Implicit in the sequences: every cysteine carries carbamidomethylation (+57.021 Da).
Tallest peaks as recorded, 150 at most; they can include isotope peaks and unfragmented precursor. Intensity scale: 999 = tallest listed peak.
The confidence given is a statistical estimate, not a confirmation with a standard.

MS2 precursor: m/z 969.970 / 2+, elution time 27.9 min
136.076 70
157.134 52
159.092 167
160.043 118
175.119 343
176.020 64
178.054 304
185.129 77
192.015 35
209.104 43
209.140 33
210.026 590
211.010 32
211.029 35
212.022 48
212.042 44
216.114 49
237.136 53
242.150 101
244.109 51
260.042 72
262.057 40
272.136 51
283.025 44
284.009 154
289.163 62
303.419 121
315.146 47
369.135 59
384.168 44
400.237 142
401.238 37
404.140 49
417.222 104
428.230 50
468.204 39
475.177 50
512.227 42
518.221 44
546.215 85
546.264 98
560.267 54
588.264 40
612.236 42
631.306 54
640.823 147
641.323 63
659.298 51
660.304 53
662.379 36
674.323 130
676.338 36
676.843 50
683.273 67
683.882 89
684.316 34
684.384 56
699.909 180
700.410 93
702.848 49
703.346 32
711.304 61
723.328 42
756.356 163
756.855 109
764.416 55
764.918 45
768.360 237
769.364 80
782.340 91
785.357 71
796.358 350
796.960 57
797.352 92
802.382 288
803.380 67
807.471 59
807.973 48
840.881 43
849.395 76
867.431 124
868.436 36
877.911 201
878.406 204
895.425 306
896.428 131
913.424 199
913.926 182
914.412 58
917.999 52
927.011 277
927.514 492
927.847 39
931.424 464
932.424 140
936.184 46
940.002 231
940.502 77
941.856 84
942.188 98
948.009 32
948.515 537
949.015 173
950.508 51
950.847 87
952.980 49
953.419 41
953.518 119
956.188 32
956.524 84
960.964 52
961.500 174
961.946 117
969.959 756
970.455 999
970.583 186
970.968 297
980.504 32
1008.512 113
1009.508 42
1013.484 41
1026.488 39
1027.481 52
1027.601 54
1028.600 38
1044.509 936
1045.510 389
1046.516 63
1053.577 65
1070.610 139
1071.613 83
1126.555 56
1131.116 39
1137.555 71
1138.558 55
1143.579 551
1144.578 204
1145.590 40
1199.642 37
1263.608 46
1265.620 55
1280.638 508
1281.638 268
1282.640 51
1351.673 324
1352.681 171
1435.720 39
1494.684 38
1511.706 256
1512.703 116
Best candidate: IAGWCAHVIEQQEQNR, probability 99%
PTMs: only the fixed ones
Explained intensity: 53%
Bonds covered: 15 of 15
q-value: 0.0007
Source protein: Citrate synthase (prpC, A0A0S4KPI7)
Position in protein: 348-363
Species: Candidatus Nitrospira
Residues whose order the peaks leave open: none
Fragment ions:
157.134 → a2+
159.092 → imm(W)
175.119 → y1+
185.129 → b2+
209.104 → internal AH
209.140 → internal HV-CO
216.114 → internal GW-CO
237.136 → internal HV
242.150 → b3+
244.109 → internal GW
272.136 → y2-NH3+
289.163 → y2+
315.146 → internal AGW
369.135 → internal CAH
400.237 → a4+
401.238 → a4+ iso1
404.140 → internal GWC
417.222 → y3+
428.230 → b4+
468.204 → internal CAHV
475.177 → internal AGWC
546.264 → y4+
560.267 → a5+
588.264 → b5+
631.306 → a6+
640.823 → y10++
641.323 → y10++ iso1
659.298 → b6+
674.323 → y5+
676.338 → y11++
676.843 → y11++ iso1
756.356 → y12++
756.855 → y12++ iso1
768.360 → a7+
769.364 → a7+ iso1
785.357 → y6-NH3+
796.358 → b7+
802.382 → y6+
803.380 → y6+ iso1
840.881 → y13-NH3++
849.395 → y13++
867.431 → a8+
868.436 → a8+ iso1
877.911 → y14++
878.406 → y14++ iso1
895.425 → b8+
896.428 → b8+ iso1
913.424 → y15++
913.926 → y15++ iso1
931.424 → y7+
932.424 → y7+ iso1
960.964 → parent-H2O++
1008.512 → b9+
1009.508 → b9+ iso1
1027.481 → y8-NH3+
1044.509 → y8+
1045.510 → y8+ iso1
1046.516 → y8+ iso2
1126.555 → y9-NH3+
1137.555 → b10+
1138.558 → b10+ iso1
1143.579 → y9+
1144.578 → y9+ iso1
1145.590 → y9+ iso2
1263.608 → y10-NH3+
1265.620 → b11+
1280.638 → y10+
1281.638 → y10+ iso1
1282.640 → y10+ iso2
1351.673 → y11+
1352.681 → y11+ iso1
1494.684 → y12-NH3+
1511.706 → y12+
1512.703 → y12+ iso1

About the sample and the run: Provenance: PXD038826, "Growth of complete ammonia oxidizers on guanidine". Organism: Candidatus Nitrospira inopinata. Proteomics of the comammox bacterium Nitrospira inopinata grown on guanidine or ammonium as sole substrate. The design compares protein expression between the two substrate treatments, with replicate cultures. Digestion: trypsin. Setup: Q Exactive HF, HCD.